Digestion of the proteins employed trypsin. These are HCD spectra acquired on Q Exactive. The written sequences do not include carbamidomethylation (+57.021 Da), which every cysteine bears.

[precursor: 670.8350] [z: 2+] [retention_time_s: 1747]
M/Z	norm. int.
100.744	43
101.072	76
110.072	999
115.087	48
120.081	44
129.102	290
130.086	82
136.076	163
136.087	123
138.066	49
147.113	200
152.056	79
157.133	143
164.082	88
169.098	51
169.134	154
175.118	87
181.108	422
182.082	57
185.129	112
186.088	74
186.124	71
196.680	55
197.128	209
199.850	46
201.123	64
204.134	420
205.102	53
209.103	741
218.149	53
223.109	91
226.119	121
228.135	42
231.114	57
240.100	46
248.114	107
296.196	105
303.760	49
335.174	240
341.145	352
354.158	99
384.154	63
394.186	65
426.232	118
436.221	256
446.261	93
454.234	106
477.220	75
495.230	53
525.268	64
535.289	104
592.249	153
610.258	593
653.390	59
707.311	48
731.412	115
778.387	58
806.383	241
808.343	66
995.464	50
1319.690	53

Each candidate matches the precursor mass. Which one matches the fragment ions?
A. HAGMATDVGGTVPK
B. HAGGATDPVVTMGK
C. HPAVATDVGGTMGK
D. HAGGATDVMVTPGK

Select B (HAGGATDPVVTMGK). Per candidate, the matched b and y ions number 2 for A, 13 for B, 4 for C and 7 for D.

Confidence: firm
Explained peaks: H immonium 110.072; b2+ 209.103; b7+ 610.258; a2+ 181.108; y2+ 204.134; y1-H2O+ 129.102; y4+ 436.221; b9+ 806.383; y3+ 335.174; internal-PV 197.128; y1+ 147.113; internal-PV-CO 169.134; b7-H2O+ 592.249; y7+ 731.412; b3-H2O+ 248.114; internal-PVV 296.196; y5+ 535.289; b8++ 354.158; y1-NH3+ 130.086; b6-H2O+ 477.220; internal-AGG 186.088; y2-H2O+ 186.124; b5+ 394.186; internal-VT 201.123; a9+ 778.387; b6+ 495.230; b8+ 707.311